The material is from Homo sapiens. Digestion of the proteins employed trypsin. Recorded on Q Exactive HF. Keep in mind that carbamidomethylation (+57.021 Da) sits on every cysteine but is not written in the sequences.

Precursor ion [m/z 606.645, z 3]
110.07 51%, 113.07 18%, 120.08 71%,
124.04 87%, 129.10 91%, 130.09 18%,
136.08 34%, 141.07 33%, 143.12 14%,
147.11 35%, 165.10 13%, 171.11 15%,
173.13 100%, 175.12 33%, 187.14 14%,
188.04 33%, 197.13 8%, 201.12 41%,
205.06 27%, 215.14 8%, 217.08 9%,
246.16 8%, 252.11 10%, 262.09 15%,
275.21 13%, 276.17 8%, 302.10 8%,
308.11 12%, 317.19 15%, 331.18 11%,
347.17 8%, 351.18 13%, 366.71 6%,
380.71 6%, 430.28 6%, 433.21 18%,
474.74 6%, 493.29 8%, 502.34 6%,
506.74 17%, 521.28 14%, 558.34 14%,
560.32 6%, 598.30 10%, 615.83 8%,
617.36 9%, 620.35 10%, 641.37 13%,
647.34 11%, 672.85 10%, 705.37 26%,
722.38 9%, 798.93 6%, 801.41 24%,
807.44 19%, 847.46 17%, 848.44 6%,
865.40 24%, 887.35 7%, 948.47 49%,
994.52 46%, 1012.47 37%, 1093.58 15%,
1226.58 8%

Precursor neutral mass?
1816.913 Da, from (m/z − 1.00728) × 3.

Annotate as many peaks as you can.
129.10 = y1-18; 120.08 = imm(F); 110.07 = imm(H); 994.52 = y8; 147.11 = y1; 141.07 = b2-64; 205.06 = b2; 807.44 = y14^2; 130.09 = y1-17; 847.46 = y7; 1093.58 = y9; 262.09 = b3; 351.18 = internal VNH; 275.21 = y2; 672.85 = y11^2; 722.38 = y12^2; 617.36 = y5; 615.83 = y10^2; 502.34 = y4; 798.93 = y14-17^2

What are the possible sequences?
GM(+15.99)GLVNHVFTEDNLKK [99%]